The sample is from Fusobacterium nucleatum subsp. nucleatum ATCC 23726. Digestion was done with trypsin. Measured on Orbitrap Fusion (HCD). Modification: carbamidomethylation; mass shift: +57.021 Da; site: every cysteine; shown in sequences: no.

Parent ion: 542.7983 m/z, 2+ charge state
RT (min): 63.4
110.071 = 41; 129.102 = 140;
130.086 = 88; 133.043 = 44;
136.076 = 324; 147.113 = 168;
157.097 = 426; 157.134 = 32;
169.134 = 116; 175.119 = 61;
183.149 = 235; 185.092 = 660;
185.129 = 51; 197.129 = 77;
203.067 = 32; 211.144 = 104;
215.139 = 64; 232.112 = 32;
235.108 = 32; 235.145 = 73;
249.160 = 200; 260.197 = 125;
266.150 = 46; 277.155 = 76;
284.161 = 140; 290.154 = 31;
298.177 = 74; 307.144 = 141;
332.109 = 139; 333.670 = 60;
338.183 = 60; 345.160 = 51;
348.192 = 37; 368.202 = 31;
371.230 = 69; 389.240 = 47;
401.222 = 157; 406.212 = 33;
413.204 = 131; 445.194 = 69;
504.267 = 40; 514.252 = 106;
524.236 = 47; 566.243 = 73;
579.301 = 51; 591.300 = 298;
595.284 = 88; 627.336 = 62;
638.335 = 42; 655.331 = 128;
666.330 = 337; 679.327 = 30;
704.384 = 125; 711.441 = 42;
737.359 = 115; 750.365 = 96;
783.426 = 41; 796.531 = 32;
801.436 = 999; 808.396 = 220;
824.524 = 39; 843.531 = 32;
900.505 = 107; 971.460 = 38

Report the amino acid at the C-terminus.
Lysine (K)

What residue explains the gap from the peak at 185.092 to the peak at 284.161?
The gap is 99.069, which matches valine (V), residue mass 99.068.

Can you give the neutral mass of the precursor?
Take the m/z, subtract 1.00728, multiply what remains by 2, and you get 1083.582 Da.

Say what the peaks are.
147.11 y1
260.20 y2
389.24 y3
504.27 y4
591.30 y5
704.38 y6
801.44 y7
401.22 y7(2+)
900.51 y8
185.09 b2
284.16 b3
129.10 y1-H2O
130.09 y1-NH3
371.23 y3-H2O
783.43 y7-H2O
266.15 b3-H2O
157.10 a2
169.13 internal PV-CO
183.15 internal PI-CO
197.13 internal PV
203.07 internal SD
211.14 internal PI
298.18 internal PIS
332.11 internal SDE
413.20 internal PISD
445.19 internal ISDE
655.33 internal PISDEI

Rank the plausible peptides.
SPVPISDEIK
Conf.: 0.99
Probably co-isolated: LYAAAGAEYR/2 at m/z 542.77, with y1 175.12, b2 277.16, y2 338.18, b3 348.19, y5 595.28, y7 737.36, y8 808.40, y9 971.46